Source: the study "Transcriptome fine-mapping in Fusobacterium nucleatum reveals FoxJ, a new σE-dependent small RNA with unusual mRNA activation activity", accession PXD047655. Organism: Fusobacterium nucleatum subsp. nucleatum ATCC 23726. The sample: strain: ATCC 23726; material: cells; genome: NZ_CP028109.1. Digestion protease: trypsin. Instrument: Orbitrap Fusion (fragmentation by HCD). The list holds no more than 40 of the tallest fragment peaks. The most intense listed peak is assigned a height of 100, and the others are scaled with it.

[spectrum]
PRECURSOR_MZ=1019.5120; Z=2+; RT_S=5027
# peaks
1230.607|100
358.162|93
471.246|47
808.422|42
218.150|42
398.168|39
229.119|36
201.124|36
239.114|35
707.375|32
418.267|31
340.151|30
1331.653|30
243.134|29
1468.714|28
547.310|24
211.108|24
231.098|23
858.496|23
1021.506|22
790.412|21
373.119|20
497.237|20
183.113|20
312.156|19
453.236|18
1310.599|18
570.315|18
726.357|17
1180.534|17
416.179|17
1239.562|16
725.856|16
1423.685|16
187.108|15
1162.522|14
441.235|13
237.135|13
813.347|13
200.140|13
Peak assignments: 218.150 [y2 +AK]; 418.267 [y4 +SL]; 547.310 [y5 +E]; 858.496 [y8 +PTI]; 1230.607 [y11 +PDC(cam)]; 1331.653 [y12 +T]; 1468.714 [y13 +H]; 229.119 [b2 +EV]; 358.162 [b3 +E]; 471.246 [b4 +L]; 570.315 [b5 +V]; 707.375 [b6 +H]; 808.422 [b7 +T]; 1180.534 [b10 +PDC(cam)]; 200.140 [y2-H2O]; 725.856 [y13-H2O++]; 211.108 [b2-H2O]; 340.151 [b3-H2O]; 453.236 [b4-H2O]; 790.412 [b7-H2O]; 1162.522 [b10-H2O]; 201.124 [a2]; 237.135 [int. VH]; 239.114 [int. HT]; 243.134 [int. EL]; 373.119 [int. PDC(cam)]; 441.235 [int. PTIE]; 726.357 [y13-H2O++ 13C]
Sequence: EVELVHTPDC(cam)PTIESLAK
Match probability: 0.99
Modified residues: carbamidomethylation on C10; Calculated monoisotopic mass: 2037.0089 Da; Error: +0.3 ppm; Matched intensity: 78%; Bonds covered: 10 of 17; Organism: Fusobacterium nucleatum